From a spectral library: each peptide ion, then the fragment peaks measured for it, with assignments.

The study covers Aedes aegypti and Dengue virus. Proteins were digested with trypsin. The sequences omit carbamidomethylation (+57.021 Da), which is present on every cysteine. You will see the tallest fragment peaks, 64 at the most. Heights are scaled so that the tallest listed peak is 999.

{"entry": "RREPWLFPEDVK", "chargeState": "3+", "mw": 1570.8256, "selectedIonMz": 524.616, "mz": [110.07,120.08,129.10,130.09,133.06,136.08,147.11,159.09,173.13,175.12,199.11,201.12,207.11,207.63,221.63,227.10,228.17,244.09,244.16,246.18,248.16,253.17,271.19,284.14,313.21,340.68,342.13,349.20,363.19,397.22,398.25,405.74,411.22,419.74,425.22,479.27,483.34,489.19,493.27,511.33,541.80,587.30,592.32,604.33,606.32,614.83,624.42,627.84,655.32,663.83,703.39,704.40,708.36,713.87,739.44,793.44,814.43,816.42,821.44,838.47,868.50,885.41,940.51,968.51], "intensity": [50,210,464,338,22,53,479,22,29,34,33,22,37,67,26,50,59,69,52,407,54,25,31,35,89,37,223,44,53,49,44,58,25,102,28,75,44,47,161,87,26,69,49,63,134,36,32,122,42,999,22,31,69,25,42,25,24,30,82,23,28,22,32,88], "ion": ["","immonium F","y_1-H2O","y_1-NH3","","","y_1","immonium W","","","EP-CO internal","","","","b_3++","EP internal","y_2-H2O","","","y_2","","","","PW internal","b_2","","PED internal","","b_5++","PWL internal","","","b_6-NH3++","b_6++","b_3-NH3","","","FPED internal","b_7++","","b_8++","y_5","","","b_9++","","","","b_10-NH3++","b_10++","","","","","","","","","b_6-NH3","b_6","","","","b_7-NH3"]}
Confidence: very high, 99%

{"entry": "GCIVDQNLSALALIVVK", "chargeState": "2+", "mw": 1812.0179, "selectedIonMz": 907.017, "mz": [129.10,130.09,133.04,136.08,138.05,147.11,159.09,175.12,183.15,185.16,190.06,201.03,213.16,218.06,226.12,240.13,244.09,246.18,298.21,303.15,328.19,331.14,343.20,345.25,355.06,358.13,369.25,397.28,402.21,408.19,425.21,430.21,438.27,456.28,458.33,471.22,482.33,551.35,569.36,571.41,642.45,666.38,668.43,681.36,683.40,725.35,755.53,796.38,813.40,826.57,909.46,913.61,926.49,1026.70,1129.62,1138.64,1139.64,1140.74,1141.73,1251.76,1268.80,1367.79,1383.82,1482.89], "intensity": [108,50,57,109,22,135,24,91,24,103,79,119,50,999,24,367,51,130,45,58,27,559,26,176,21,25,22,45,53,26,42,73,28,91,165,49,25,30,92,91,115,27,50,26,21,24,99,24,57,101,22,295,77,105,28,24,25,140,59,64,75,22,229,118], "ion": ["y_1-H2O","y_1-NH3","immonium C(cam)","","","y_1","","","","IV-CO internal","a_2","","IV internal","b_2","","","DQ internal","y_2","LAL internal","a_3","IVD internal","b_3","SALA internal","y_3","","DQN internal","ALAL internal","ALIV internal","a_4","","","b_4","","","y_4","DQNL internal","","","","y_5","y_6","","","","y_13-H2O++","","y_7","","","y_8","","y_9","","y_10","","","","y_11","","y_12-NH3","y_12","","y_13","y_14"]}
Confidence: very high, 99%

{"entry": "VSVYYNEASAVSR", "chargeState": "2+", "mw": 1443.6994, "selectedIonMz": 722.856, "mz": [101.07,102.05,110.07,120.08,129.10,130.09,133.04,136.07,143.12,147.11,159.11,169.10,173.13,175.12,185.09,187.11,201.12,203.10,213.09,218.15,231.10,234.14,235.14,237.13,240.13,244.09,244.16,249.16,262.15,263.14,268.16,276.06,277.15,286.17,299.14,321.18,327.13,332.16,345.14,350.17,421.24,426.20,432.26,495.22,519.29,558.70,572.32,590.32,644.26,650.33,719.36,816.38,833.41,850.47,892.43,979.44,996.47,1007.45,1008.44,1142.49,1159.53,1167.49,1258.61,1345.63], "intensity": [81,32,266,98,574,166,103,839,54,272,144,81,61,239,35,293,77,64,50,65,65,66,153,66,54,134,60,417,110,93,539,34,59,135,167,148,168,35,58,75,90,77,101,104,195,32,67,407,32,61,240,79,859,62,67,60,999,69,32,73,672,173,129,100], "ion": ["","immonium E","","","","","","immonium Y","","","a_2","b_2-H2O","","y_1","","b_2","","","","","","","VY-CO internal","","","NE internal","","","y_2","VY internal","b_3-H2O","","","b_3","YY-CO internal","","YY internal","SVY-H2O internal","","SVY internal","","","y_4","","y_5","","","y_6","","","y_7","y_8-NH3","y_8","","","y_9-NH3","y_9","","","","y_10","","y_11","y_12"]}
Confidence: very high, 99%